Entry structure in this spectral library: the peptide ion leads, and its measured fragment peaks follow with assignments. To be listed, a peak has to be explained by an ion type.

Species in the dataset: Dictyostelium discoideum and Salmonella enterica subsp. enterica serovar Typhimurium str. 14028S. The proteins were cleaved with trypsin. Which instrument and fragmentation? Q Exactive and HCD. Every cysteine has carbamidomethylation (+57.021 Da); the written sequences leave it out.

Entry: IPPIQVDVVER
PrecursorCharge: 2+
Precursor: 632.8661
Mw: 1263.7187
mzs: [101.071,175.119,183.149,211.143,308.196,339.201,436.255,502.300,527.797,576.323,617.322,716.394,844.452,1054.585]
intensities: [5,9,22,13,1,3,2,5,11,100,4,6,10,42]
ann: ["immonium Q","y1","a2","b2","b3","PIQ internal","PPIQ internal","y4","y9++","y10++","y5","y6","y7","y9"]
Estimated probability: 0.99

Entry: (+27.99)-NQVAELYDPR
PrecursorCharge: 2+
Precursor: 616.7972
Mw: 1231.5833
mzs: [101.071,102.055,136.076,143.045,175.118,243.109,253.093,254.075,255.143,271.103,272.171,342.174,370.170,792.384,863.412,962.485]
intensities: [3,4,13,3,16,4,14,5,4,32,100,4,20,3,15,4]
ann: ["immonium Q","immonium E","immonium Y","b1","y1","a2","b2-H2O","b2-NH3","y2-NH3","b2","y2","a3","b3","y6","y7","y8"]
Estimated probability: 0.90